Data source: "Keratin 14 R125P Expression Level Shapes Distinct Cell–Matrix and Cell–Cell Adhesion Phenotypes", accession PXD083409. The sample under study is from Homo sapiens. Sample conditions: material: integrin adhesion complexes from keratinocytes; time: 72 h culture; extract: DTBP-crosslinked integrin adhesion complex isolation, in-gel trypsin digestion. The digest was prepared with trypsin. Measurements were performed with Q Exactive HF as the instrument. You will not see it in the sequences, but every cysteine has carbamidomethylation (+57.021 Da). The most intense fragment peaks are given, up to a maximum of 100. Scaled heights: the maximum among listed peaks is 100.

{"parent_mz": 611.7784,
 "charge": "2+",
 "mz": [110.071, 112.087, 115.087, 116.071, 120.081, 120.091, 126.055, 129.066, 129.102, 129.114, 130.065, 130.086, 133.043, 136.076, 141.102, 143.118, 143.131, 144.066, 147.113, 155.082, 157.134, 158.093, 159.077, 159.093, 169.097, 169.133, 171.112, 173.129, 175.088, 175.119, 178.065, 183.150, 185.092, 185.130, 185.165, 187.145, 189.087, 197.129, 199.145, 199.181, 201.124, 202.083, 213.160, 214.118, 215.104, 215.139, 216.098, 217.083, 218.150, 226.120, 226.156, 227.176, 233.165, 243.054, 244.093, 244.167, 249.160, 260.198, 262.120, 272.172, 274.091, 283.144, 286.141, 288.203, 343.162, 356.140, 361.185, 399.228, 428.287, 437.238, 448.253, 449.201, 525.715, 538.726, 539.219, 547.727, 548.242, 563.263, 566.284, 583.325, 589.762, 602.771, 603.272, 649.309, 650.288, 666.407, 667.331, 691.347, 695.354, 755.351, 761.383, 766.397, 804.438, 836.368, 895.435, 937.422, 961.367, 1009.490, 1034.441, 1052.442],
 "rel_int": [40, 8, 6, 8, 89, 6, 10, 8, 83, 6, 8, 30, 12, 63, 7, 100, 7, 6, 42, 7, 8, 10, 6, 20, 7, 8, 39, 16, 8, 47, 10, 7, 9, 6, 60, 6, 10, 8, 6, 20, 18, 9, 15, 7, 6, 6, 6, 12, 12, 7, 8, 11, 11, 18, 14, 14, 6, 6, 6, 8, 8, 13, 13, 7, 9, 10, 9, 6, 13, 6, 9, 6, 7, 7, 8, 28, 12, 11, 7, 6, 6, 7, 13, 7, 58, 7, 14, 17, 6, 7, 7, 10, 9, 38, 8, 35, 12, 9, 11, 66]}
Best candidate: AVDTWSW(ox)GER
Certainty: 90%
Modified residues: oxidation on W7
Chemical formula: C54H75N15O18
Calculated monoisotopic mass: 1221.5415 Da
Intensity explained: 31%
Bond coverage: 7 of 9
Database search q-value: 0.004
Protein match: Galectin-3-binding protein (LGALS3BP, Q08380)
Protein positions: 324-333
Precursor neutral mass: 1221.542 Da
Interpreted peaks:
112.087	imm(R-17)
129.114	imm(R)
143.118	a(2)
158.093	y(1)-17
159.093	imm(W)
171.112	b(2)
175.119	y(1)
286.141	b(3)
361.185	y(3)
563.263	y(4)
602.771	precursor-18^2+
603.272	precursor-17^2+
650.288	y(5)
836.368	y(6)
937.422	y(7)
1034.441	y(8)-18
1052.442	y(8)